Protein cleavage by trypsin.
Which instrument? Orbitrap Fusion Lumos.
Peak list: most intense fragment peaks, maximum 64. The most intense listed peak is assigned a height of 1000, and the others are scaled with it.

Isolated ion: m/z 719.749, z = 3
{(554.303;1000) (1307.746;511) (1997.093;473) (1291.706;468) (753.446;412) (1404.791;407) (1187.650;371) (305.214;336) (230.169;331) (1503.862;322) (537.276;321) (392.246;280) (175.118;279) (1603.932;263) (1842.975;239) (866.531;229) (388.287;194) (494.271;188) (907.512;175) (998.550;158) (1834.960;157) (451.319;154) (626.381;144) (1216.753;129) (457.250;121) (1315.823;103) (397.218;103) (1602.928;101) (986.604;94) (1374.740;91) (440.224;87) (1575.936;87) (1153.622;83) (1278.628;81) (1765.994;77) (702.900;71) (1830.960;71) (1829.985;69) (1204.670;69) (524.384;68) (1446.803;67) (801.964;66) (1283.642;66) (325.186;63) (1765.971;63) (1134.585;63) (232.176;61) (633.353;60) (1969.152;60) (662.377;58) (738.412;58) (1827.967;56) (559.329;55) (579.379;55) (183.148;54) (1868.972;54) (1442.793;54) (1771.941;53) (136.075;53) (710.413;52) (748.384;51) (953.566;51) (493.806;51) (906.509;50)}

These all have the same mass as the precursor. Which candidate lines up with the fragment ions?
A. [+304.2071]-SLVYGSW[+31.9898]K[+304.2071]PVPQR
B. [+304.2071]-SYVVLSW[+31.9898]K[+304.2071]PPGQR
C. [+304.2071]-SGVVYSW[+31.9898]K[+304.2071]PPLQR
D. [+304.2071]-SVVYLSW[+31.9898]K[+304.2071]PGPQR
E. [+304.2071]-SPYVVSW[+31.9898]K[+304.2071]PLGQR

Option B, [+304.2071]-SYVVLSW[+31.9898]K[+304.2071]PPGQR.

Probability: 90%
Ion assignments: 136.08 = immonium Y, 175.12 = y1, 305.21 = cleaved tag, 392.25 = b1, 440.22 = y4-NH3, 457.25 = y4, 493.81 = y6++, 537.28 = y5-NH3, 554.30 = y5, 626.38 = a3, 702.90 = y9++, 738.41 = int SW[+31.9898]K[+304.2071], 753.45 = b4, 801.96 = y11++, 866.53 = b5, 953.57 = b6, 986.60 = y6, 1153.62 = b7-H2O, 1187.65 = y7-NH3, 1204.67 = y7, 1291.71 = y8, 1404.79 = y9, 1503.86 = y10, 1575.94 = a8, 1602.93 = y11, 1603.93 = b8, 1765.99 = y12